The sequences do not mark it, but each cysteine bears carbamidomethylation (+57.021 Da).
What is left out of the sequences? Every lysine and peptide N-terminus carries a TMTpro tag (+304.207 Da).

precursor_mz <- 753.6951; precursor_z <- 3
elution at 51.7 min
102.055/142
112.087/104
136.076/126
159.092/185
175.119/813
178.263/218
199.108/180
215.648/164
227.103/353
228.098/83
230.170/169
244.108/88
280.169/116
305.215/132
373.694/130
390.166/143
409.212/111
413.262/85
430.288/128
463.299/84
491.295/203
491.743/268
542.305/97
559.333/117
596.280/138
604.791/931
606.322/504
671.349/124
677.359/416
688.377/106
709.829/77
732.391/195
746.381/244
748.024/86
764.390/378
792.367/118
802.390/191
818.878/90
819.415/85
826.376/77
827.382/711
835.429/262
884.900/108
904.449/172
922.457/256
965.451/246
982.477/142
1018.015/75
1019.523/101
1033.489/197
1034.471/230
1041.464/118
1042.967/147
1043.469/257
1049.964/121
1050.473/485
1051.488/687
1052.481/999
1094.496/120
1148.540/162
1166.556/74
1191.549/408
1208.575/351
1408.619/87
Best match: WDASASEPEYMEEVRR, 99%
Mods: only the fixed ones | Mass error: +1.6 ppm | Backbone bonds with an ion: 13 of 15 | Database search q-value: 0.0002 | Protein: Mitofusin-2 (Mfn2, Q80U63) | Protein positions: 260-275 | Protein's organism: Mus musculus
Assigned peaks:
102.055: imm(E)
112.087: imm(R-NH3)
136.076: imm(Y)
159.092: imm(W)
175.119: y1
199.108: EP-CO internal
215.648: y3^2
227.103: EP internal
280.169: y4^2
305.215: cleaved tag
390.166: PEY internal
413.262: y3-NH3
430.288: y3
463.299: a1
491.295: b1
491.743: y7^2
542.305: y4-NH3
559.333: y4
596.280: y9-NH3^2
604.791: y9^2
606.322: b2
671.349: y5-NH3
677.359: b3
688.377: y5
746.381: b4-H2O
748.024: precursor-NH3^3
764.390: b4
802.390: y6-NH3
819.415: y6
827.382: y14^2
835.429: b5
884.900: y15^2
904.449: b6-H2O
922.457: b6
965.451: y7-NH3
982.477: y7
1033.489: b7-H2O
1034.471: b15-NH3^2
1094.496: y8-NH3
1191.549: y9-NH3
1208.575: y9

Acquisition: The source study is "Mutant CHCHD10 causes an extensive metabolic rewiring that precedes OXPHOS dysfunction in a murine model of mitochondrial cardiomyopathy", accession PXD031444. The sample derives from Mus musculus. The sample: material: heart. The proteins underwent trypsin digestion. Mass spectrometer: Orbitrap Fusion Lumos. Fragmentation method: HCD.